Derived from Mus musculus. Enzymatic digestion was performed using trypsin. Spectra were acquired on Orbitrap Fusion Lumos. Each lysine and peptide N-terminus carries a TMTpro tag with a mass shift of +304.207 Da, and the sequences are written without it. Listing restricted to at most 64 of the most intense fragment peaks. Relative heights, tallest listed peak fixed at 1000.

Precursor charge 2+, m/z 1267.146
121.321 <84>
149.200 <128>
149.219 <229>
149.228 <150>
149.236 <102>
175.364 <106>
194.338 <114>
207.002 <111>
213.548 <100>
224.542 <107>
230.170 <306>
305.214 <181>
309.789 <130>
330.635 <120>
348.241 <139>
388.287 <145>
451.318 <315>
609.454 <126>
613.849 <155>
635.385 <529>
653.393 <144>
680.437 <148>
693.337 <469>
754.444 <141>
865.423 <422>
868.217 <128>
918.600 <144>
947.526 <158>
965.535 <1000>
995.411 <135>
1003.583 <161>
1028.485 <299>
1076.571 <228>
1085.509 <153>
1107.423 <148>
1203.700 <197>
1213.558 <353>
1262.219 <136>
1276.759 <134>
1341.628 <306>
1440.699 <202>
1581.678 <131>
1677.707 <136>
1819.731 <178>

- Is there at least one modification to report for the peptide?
  Affirmative: oxidation on W16.

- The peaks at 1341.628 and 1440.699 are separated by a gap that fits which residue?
  gap=99.071; residue=valine (V); residue mass=99.068

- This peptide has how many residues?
  A total of 17 residues.

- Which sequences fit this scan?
  SEGDTAYGQQVQPNTW[+15.9949]K
ID confidence: 0.90

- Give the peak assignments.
  305.21: intact tag
451.32: y_1
635.39: y_2-H2O
653.39: y_2
693.34: b_4
754.44: y_3
865.42: b_6
947.53: y_5-H2O
965.54: y_5
1028.49: b_7
1076.57: y_6-NH3
1085.51: b_8
1213.56: b_9
1341.63: b_10
1440.70: b_11